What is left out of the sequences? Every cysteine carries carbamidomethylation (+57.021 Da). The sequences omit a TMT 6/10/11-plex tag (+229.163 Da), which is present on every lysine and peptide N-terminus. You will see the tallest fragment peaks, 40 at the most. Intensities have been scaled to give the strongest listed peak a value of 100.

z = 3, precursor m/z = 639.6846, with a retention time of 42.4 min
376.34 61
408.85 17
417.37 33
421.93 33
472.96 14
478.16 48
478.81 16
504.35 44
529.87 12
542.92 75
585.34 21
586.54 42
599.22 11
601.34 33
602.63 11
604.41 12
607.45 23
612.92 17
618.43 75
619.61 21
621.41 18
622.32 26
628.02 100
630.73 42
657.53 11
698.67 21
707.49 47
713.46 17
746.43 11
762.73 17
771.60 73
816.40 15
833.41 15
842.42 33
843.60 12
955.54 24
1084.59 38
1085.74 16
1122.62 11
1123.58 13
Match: NLQQELESQNQK
Reliability: very strong
Modified residues: only the fixed ones
Precursor mass error: -2.6 ppm
Cleavages seen: 9 of 11
Protein match: Kinesin-like protein KIF23 (Kif23, E9Q5G3)
Location: 589-600
Stretches of unproven order: N1-Q3
Labelled peaks: 376.34 y1, 417.37 y5^2+, 421.93 b5^2+, 472.96 y6-18^2+, 478.16 b6^2+, 504.35 y2, 542.92 b7^2+, 585.34 b3, 586.54 b8^2+, 601.34 y3-17, 618.43 y3, 619.61 y3 13C, 707.49 b10^2+, 713.46 b4, 746.43 y4, 771.60 b11^2+, 816.40 y5-17, 833.41 y5, 842.42 b5, 843.60 b5 13C, 955.54 b6, 1084.59 b7, 1085.74 b7 13C

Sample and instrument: Sample source (organism): Mus musculus. Conditions of this sample: strain: embryonic stem cells; material: cells; extract: CAPTURE2.0 biotin pull-down (biotinylated dCas9 with MIR-targeting sgRNAs). Protease used: trypsin. Instrument = Orbitrap Eclipse; fragmentation = CID. MS2 resolution: low (0.5 m/z tolerance).